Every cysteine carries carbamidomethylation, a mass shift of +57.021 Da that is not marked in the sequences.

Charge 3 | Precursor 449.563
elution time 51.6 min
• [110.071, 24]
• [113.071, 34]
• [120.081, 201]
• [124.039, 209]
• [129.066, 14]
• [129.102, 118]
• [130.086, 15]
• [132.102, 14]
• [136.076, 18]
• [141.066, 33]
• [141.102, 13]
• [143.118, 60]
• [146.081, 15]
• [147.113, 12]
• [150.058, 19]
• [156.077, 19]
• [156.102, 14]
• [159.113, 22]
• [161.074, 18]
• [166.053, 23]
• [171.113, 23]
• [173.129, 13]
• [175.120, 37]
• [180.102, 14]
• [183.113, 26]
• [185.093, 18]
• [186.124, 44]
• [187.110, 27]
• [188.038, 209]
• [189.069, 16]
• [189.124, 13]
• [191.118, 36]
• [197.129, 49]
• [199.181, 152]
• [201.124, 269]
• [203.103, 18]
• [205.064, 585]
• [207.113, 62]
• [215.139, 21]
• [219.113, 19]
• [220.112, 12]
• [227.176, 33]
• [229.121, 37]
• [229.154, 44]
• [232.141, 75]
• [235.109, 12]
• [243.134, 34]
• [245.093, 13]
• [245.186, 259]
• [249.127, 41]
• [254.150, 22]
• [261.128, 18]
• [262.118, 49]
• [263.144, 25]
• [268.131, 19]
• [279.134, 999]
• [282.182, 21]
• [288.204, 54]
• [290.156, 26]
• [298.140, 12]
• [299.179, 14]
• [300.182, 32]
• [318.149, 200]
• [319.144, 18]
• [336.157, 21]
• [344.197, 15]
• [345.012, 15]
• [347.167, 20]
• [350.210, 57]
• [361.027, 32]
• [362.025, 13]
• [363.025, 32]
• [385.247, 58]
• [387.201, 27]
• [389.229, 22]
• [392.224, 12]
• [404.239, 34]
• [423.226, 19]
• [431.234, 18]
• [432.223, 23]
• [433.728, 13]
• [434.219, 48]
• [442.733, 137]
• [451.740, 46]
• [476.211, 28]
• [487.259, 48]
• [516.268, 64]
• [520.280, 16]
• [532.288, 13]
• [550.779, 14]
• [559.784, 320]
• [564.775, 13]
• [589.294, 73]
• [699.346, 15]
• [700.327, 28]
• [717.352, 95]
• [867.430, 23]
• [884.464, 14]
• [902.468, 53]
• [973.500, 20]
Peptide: DLSFPTERPER
Assignment confidence: low
Close rivals: nothing close
Observed mass: 1345.667 Da
Fragment matches: Imm-F at 120.081; y1 at 175.120; a2 at 201.124; b2 at 229.121; b3-H2O at 298.140; y7-H2O²⁺ at 433.728; y7-NH3²⁺ at 434.219; y7²⁺ at 442.733; y8²⁺ at 516.268; y9-H2O²⁺ at 550.779; y9²⁺ at 559.784; y7-NH3 at 867.430; y7 at 884.464

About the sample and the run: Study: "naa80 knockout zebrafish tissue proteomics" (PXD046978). Source species: Danio rerio. Experimental condition: material: gut; genotype: wild type. Enzymatic digestion was performed using trypsin. Fragmentation: HCD; instrument: Orbitrap Exploris 480.